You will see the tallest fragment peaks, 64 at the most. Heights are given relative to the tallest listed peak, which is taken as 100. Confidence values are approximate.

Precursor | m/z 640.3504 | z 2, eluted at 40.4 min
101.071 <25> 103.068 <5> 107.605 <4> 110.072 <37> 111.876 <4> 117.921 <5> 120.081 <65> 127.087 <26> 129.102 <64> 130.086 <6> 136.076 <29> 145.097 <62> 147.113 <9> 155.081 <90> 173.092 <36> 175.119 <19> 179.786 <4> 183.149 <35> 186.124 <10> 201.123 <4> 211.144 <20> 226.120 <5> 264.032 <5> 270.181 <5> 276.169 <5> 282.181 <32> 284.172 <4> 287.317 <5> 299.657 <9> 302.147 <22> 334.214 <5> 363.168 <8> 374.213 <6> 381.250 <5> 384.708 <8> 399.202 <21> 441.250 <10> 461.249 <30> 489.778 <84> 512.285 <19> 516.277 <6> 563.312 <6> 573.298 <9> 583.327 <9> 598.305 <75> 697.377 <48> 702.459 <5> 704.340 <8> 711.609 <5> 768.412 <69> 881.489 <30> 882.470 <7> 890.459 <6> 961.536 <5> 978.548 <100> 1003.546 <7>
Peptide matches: {"[Delta:H(2)C(2)]-AGFPLAVHSGAAR": "85%", "none of these": "15%"}
Mods: an acetaldehyde adduct on the N-terminus
Monoisotopic mass: 1278.6833 Da
Protein match: Peroxisomal trans-2-enoyl-CoA reductase (PECR, Q9BY49)
Protein positions: 163-175
Protein's organism: Homo sapiens
Neutral mass: 1278.686 Da
What each peak is:
ion	m/z
H immonium	110.07
F immonium	120.08
a2	127.09
b2	155.08
y1	175.12
internal PL-CO	183.15
internal PL	211.14
internal PLA	282.18
y6²⁺	299.66
b3	302.15
y4	374.21
internal PLAV	381.25
y8²⁺	384.71
b4	399.20
y9²⁺	441.25
y5	461.25
y10²⁺	489.78
b5	512.29
y11²⁺	563.31
b6	583.33
y6	598.31
y7	697.38
y8	768.41
y9	881.49
y10	978.55

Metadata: Derived from Homo sapiens. Conditions of this sample: run type: fraction series; material: kidney cortex biopsy, pooled; fraction: gel slice 17. The peptides come from proteins digested with trypsin. Data were collected on Q Exactive HF.